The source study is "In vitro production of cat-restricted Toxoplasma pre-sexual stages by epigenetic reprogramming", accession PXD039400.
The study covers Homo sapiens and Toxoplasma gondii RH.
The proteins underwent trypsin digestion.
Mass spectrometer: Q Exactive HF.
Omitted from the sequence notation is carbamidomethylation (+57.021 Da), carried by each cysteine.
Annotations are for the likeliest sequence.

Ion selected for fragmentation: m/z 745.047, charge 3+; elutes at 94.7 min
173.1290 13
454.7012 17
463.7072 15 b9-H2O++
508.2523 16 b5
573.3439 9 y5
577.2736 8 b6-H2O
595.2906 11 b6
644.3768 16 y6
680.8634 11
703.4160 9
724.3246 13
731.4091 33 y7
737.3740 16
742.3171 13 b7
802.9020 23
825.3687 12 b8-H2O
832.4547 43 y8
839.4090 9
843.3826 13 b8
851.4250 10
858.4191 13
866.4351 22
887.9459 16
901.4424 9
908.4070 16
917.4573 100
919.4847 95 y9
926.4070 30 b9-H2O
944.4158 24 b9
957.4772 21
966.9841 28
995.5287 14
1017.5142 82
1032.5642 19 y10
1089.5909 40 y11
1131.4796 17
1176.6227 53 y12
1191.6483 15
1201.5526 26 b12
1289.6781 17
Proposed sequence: AHEAVSM(+15.99)TTLSGLSTSANQALK (0.99)
Backbone bonds with an ion: 13 of 21
Species: Toxoplasma gondii
Measured neutral mass: 2232.119 Da
Stretches of unproven order: A1-V5, N18-K22